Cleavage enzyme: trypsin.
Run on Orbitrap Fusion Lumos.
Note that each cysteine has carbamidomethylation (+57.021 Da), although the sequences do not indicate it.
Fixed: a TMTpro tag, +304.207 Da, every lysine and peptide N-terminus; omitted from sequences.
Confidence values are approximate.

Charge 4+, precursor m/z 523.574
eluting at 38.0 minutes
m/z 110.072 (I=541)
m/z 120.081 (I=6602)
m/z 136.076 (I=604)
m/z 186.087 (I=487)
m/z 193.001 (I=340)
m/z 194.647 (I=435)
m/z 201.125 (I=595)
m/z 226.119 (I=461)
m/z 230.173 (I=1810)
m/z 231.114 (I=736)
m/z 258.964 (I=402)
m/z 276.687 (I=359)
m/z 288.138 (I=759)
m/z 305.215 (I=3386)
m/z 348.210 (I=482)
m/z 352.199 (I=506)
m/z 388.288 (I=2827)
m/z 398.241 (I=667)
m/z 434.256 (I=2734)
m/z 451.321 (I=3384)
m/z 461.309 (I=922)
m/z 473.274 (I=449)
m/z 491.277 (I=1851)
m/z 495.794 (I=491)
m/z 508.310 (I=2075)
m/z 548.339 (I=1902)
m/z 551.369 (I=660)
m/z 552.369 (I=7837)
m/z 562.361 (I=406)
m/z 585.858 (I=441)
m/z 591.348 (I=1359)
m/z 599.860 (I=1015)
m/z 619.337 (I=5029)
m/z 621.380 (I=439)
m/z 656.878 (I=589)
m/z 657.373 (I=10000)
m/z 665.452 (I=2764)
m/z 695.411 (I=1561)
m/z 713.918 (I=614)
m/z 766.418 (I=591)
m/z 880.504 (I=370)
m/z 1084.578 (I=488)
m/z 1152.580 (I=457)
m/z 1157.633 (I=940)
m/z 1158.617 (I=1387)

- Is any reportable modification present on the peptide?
  No.

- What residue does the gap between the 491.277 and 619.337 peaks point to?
  The gap equals 128.060 and corresponds to glutamine (Q), which has a residue mass of 128.059.

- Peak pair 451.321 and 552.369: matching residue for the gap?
  The gap comes to 101.048. The residue that fits is threonine (T), residue mass 101.048.

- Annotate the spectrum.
  y1 +K (451.321); y2 +T (552.369); y2(2+) (276.687); y3 +I (665.452); b1 +E (434.256); b2 +G (491.277); b3 +Q (619.337); b4 +F (766.418); b5(2+) +K (599.860); b6(2+) +D (657.373); b7(2+) +I (713.918); b2-H2O (473.274); a3 (591.348); int. GQ (186.087); int. KD (548.339); int. FKD (695.411); immonium F (120.081); intact tag (305.215)

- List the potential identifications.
  EGQFKDIITK - 0.99

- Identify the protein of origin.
  Clathrin heavy chain 1 (Cltc, Q68FD5), residues 1388 to 1397 (not unique: other genes encoding it, 1).

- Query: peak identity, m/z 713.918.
  Assignment for m/z 713.918: b7(2+), i.e. the first 7 residues (EGQFKDI), charge 2+.

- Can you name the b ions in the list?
  b1, b2, b3, b4, b5, b6 and b7.